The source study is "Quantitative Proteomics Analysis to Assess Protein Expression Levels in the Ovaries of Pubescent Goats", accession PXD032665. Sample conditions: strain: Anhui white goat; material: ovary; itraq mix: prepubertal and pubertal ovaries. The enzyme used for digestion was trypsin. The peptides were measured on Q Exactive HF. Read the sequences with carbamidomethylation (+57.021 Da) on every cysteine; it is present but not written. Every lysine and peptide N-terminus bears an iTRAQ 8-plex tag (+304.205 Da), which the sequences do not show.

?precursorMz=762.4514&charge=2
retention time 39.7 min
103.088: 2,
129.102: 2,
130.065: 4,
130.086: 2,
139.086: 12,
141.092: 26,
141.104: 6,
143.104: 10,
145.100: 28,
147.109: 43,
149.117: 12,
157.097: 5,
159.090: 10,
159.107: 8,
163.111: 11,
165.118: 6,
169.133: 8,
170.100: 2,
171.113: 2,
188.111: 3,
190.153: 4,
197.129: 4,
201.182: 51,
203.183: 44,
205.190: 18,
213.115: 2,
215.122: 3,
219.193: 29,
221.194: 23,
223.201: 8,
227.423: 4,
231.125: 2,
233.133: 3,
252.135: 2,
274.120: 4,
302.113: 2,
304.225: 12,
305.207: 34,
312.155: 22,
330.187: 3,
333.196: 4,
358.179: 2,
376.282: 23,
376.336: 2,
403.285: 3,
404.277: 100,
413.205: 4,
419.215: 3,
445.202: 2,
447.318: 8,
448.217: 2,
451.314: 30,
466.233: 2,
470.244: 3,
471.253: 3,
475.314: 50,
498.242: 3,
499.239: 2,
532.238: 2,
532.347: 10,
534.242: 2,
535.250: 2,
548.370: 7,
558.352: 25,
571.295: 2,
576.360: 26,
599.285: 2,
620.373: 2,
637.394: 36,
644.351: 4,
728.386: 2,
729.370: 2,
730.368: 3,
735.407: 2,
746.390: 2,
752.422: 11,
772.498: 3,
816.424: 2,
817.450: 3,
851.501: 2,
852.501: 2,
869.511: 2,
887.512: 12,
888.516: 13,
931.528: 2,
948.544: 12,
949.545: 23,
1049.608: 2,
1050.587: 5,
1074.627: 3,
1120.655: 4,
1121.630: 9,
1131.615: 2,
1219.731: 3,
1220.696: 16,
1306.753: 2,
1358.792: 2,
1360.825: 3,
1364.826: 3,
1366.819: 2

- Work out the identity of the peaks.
    159.090 imm. W
  312.155 int PVD
  376.282 a1
  404.277 b1
  413.205 int TPVD
  447.318 a2
  451.314 y1
  475.314 b2
  548.370 a3
  558.352 b3-H2O
  576.360 b3
  620.373 y2-NH3
  637.394 y2
  735.407 y3-NH3
  752.422 y3
  772.498 b5
  851.501 y4
  869.511 b6-H2O
  887.512 b6
  888.516 b6+i
  931.528 y5-NH3
  948.544 y5
  1049.608 y6

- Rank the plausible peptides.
  * VATPVDWK (prob. 0.99)